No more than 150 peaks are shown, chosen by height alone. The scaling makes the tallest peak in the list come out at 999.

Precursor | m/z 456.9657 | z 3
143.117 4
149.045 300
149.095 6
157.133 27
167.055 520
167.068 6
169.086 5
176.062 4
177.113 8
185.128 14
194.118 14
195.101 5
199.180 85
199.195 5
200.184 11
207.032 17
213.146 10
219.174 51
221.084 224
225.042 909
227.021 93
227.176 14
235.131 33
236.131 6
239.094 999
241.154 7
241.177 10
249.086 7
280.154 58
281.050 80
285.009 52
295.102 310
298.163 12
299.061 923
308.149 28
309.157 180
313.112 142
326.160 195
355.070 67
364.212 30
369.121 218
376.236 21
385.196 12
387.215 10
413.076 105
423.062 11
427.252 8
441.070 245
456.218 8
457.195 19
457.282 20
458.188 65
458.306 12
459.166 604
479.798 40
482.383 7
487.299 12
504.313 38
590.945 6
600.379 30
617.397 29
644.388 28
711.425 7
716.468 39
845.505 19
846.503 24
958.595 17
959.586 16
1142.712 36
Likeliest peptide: LIALLEVLSQK(me)K - 0.35
Matched peaks: 199.180 a2, 200.184 a2 M+1, 227.176 b2, 479.798 y8^2, 504.313 y4, 600.379 y5-NH3, 617.397 y5, 716.468 y6, 845.505 y7, 958.595 y8, 1142.712 y10

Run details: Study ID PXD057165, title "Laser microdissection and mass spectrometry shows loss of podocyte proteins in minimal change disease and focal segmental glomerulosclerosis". The sample was sourced from Homo sapiens. The sample: material: kidney glomeruli (laser-microdissected, FFPE biopsy); clinical group: membranous nephropathy. The protein sample was treated with trypsin for digestion. Instrument of acquisition: Q Exactive.